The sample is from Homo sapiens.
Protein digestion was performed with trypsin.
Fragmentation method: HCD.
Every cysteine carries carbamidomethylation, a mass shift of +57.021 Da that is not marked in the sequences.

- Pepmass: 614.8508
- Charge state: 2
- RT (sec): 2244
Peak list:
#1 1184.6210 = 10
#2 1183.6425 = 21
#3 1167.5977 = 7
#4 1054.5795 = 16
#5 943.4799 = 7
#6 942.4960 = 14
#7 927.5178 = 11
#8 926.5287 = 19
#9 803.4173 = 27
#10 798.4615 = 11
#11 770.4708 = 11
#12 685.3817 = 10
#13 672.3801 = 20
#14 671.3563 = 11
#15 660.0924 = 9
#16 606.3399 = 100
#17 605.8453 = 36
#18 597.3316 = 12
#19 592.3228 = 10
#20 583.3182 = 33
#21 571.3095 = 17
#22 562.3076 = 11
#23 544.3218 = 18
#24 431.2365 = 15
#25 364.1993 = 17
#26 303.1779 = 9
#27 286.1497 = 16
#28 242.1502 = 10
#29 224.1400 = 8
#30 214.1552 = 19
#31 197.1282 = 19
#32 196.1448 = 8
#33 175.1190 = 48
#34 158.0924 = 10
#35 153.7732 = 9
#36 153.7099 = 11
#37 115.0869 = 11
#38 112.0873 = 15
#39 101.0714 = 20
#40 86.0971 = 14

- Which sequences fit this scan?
  QLR[Dimethyl]MQLQQR
Chance of being right: 0.90

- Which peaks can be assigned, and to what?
  175.1190 is y1, 303.1779 is y2, 431.2365 is y3, 544.3218 is y4, 672.3801 is y5, 803.4173 is y6, 242.1502 is b2, 685.3817 is b5, 798.4615 is b6, 926.5287 is b7, 1054.5795 is b8, 158.0924 is y1-NH3, 286.1497 is y2-NH3, 224.1400 is b2-H2O, 101.0714 is a1, 214.1552 is a2, 770.4708 is a6, 605.8453 is prec-H2O²⁺, 606.3399 is prec-NH3²⁺, 86.0971 is Imm-L/I, 112.0873 is Imm-R-NH3

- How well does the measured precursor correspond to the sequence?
  Theoretical m/z = 614.8508, thus error = 0.0 ppm.

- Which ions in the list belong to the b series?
  b2, b5, b6, b7 and b8.